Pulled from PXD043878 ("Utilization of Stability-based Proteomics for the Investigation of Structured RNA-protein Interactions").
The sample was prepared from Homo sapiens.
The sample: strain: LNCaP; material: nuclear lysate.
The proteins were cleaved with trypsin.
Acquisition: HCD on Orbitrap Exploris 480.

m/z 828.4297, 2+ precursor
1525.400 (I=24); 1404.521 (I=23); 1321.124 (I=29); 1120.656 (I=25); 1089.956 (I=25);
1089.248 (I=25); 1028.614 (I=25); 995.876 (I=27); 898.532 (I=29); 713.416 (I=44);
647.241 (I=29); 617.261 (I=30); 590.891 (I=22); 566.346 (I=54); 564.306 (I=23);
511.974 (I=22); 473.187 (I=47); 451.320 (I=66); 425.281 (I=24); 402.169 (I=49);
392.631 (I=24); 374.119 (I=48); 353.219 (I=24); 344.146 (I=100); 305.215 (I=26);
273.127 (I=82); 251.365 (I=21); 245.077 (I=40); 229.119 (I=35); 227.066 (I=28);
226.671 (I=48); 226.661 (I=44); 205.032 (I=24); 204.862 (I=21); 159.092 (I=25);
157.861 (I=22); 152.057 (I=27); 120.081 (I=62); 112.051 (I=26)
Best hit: [Acetyl]-MVEDELALFDK[TMTpro]
Certainty: 99%
Formula: C68[13C]7H119N13[15N]2O24S
Monoisotopic mass: 1654.8449 Da
Error: -0.0 ppm
Explained intensity: 42%
Bond coverage: 5 of 10
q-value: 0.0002
Precursor neutral mass: 1654.845 Da
Peak assignments: immonium F (120.081); b2 (273.127); cleaved tag (305.215); internal VED (344.146); internal EDE (374.119); b3 (402.169); y1 (451.320); internal VEDE (473.187); y2 (566.346); y3 (713.416)